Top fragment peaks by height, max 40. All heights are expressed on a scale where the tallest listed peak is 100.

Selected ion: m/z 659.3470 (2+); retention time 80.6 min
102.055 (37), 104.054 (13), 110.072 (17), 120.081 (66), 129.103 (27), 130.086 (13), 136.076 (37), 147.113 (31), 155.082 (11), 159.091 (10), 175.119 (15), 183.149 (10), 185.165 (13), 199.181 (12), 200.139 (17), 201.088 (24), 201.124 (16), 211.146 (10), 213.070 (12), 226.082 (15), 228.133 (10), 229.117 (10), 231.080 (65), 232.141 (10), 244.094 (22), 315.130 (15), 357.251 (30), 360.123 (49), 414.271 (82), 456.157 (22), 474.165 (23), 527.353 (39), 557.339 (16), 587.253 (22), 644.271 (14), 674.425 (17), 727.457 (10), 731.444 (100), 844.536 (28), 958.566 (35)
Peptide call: [Formyl]-MAENLGFLGPLK
Reliability: fairly confident
Other possibilities: -
Elemental formula: C60H96N14O17S; Error: -0.3 ppm; Matched intensity: 84%; Cleavages seen: 9 of 11
Interpreted peaks: [(731.444, "y7"), (414.271, "y4"), (120.081, "F immonium"), (231.080, "b2"), (360.123, "b3"), (527.353, "y5"), (102.055, "E immonium"), (958.566, "y9"), (147.113, "y1"), (357.251, "y3"), (844.536, "y8"), (129.103, "y1-H2O"), (201.088, "internal-AE"), (474.165, "b4"), (587.253, "b5"), (456.157, "b4-H2O"), (244.094, "internal-EN"), (200.139, "internal-NL-CO"), (674.425, "y6"), (315.130, "internal-AEN"), (226.082, "internal-EN-H2O"), (644.271, "b6"), (104.054, "M immonium"), (130.086, "y1-NH3"), (213.070, "b2-H2O"), (155.082, "internal-GP"), (183.149, "internal-PL-CO"), (211.146, "internal-PL"), (228.133, "internal-NL")]

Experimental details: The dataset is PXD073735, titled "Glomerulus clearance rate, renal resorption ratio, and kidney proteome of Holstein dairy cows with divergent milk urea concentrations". Derived from Bos taurus. Sample conditions: strain: German Holstein; material: kidney cortex and medulla; medium: total mixed ration, 15% crude protein. The digestion used trypsin. Spectra from Q Exactive HF.